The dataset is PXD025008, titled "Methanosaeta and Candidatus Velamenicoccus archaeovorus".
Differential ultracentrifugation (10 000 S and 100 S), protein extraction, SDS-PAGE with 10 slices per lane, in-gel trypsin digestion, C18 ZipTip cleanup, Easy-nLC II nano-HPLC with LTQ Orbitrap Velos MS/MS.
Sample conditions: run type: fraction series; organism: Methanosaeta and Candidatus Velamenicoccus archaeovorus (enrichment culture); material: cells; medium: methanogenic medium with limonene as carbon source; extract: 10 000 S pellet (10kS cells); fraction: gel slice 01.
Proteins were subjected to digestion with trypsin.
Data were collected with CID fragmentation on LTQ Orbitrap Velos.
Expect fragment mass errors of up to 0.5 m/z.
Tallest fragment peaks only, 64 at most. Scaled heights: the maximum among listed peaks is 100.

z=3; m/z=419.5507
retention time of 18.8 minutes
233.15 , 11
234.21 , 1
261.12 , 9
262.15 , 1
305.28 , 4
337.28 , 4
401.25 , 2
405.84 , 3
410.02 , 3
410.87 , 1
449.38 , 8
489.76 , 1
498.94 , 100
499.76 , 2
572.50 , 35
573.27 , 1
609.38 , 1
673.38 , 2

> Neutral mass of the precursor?
1255.630 Da, found by subtracting 1.00728 from the m/z and multiplying the difference by 3.

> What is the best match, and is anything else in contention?
IFVSHPADTNR
Confidence in the match: 0.99

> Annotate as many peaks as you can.
m/z 673.38: y6
m/z 337.28: y6++
m/z 405.84: y7++
m/z 449.38: y8++
m/z 498.94: y9++
m/z 572.50: y10++
m/z 261.12: b2
m/z 233.15: a2

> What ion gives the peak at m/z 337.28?
You are looking at y6++ at m/z 337.28, which corresponds to the last 6 residues (PADTNR), charge 2+.

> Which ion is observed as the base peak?
m/z 498.94 corresponds to y9++, i.e. the last 9 residues (VSHPADTNR), charge 2+.

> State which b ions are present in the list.
b2.

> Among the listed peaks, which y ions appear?
y6, y7, y8, y9 and y10.